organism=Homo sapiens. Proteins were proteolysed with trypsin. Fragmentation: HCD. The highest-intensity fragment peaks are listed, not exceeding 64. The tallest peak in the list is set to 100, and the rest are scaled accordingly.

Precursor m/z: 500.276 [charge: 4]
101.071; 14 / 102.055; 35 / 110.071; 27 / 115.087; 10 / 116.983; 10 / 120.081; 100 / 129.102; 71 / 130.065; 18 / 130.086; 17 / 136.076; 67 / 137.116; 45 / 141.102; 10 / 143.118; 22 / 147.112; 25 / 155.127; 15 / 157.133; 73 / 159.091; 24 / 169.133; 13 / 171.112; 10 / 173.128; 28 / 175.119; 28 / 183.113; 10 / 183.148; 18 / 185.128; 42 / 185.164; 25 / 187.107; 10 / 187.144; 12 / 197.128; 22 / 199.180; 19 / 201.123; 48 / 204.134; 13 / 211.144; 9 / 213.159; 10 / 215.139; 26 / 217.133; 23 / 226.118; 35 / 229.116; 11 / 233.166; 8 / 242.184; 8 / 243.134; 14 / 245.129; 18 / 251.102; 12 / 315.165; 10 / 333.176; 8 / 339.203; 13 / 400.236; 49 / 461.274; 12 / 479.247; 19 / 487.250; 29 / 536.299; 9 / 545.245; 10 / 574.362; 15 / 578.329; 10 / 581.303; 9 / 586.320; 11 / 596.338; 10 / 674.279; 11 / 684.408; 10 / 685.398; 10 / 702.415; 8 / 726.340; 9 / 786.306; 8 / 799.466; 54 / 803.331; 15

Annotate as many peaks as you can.
y1 (147.112); y2 (204.134); y3 (333.176); y4 (461.274); y5 (574.362); y6 (702.415); y7 (799.466); y7^2 (400.236); b2 (185.128); y1-H2O (129.102); y1-NH3 (130.086); y2-NH3 (187.107); y3-H2O (315.165); y6-H2O (684.408); a2 (157.133); int. PQI (339.203); int. PQIKE (596.338); int. PFWNEE (803.331); immonium Q (101.071); immonium E (102.055); immonium F (120.081); immonium W (159.091)

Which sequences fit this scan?
ALPFWNEEIVPQIKEGK, near certain, 99%

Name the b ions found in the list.
b2.

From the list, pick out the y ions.
y1, y2, y3, y4, y5, y6 and y7.

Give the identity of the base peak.
The peak at m/z 120.081 is the ion immonium F, which here means the immonium ion of phenylalanine.

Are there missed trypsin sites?
The enzyme failed to cut after K14, giving a count of 1.